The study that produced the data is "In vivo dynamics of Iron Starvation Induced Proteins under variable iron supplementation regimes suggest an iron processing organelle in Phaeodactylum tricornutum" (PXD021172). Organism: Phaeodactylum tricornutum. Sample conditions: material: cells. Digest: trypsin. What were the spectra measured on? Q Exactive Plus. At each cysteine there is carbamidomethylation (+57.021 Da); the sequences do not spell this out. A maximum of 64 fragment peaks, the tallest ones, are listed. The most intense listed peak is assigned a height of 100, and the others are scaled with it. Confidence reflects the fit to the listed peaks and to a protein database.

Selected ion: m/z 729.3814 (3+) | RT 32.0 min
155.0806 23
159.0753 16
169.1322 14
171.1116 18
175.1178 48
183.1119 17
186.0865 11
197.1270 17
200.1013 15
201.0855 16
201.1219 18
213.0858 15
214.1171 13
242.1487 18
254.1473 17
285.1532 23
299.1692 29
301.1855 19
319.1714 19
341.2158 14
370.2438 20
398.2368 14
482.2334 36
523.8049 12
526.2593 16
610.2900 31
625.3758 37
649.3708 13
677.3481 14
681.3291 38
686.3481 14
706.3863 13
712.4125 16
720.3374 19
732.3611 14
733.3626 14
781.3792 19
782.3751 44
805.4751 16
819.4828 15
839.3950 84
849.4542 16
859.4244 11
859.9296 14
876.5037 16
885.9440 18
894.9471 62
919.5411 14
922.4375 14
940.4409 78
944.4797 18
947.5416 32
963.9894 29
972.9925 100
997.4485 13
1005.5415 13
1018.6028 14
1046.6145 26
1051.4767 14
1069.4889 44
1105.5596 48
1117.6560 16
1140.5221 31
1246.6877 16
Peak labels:
mz,ion
175.12,y1 +R
319.17,y3 +GS
482.23,y4 +Y
610.29,y5 +Q
681.33,y6 +A
782.38,y7 +T
839.40,y8 +G
940.44,y9 +T
1069.49,y10 +E
1140.52,y11 +A
781.38,y16++
859.42,y17++ +R
894.95,y18++ +A
944.48,y19++ +V
972.99,y20++ +G
242.15,b3 +GAI
299.17,b4 +G
398.24,b5 +V
625.38,b7 +AR
819.48,b9 +PP
876.50,b10 +G
947.54,b11 +A
1046.61,b12 +V
523.80,b12++
1117.66,b13 +A
1246.69,b14 +E
922.44,y9-H2O
1051.48,y10-H2O
885.94,y18-H2O++
963.99,y20-H2O++
370.24,a5
919.54,a11
155.08,internal-PG
159.08,internal-TG
171.11,internal-IG
200.10,internal-AQ
201.09,internal-AE
341.22,internal-AIGV
859.93,y17++ isotope
First choice: GAIGVARPPGAVAETGTAQYGSR [near certain, 99%]
PTMs: none | Backbone bonds with an ion: 18 of 22 | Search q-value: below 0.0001 | Protein match: Uncharacterized protein (PHATRDRAFT_44302, B7FTM6) | Protein's organism: Phaeodactylum tricornutum | Observed mass: 2185.122 Da | Order not shown by the fragments: G1-I3, G21-S22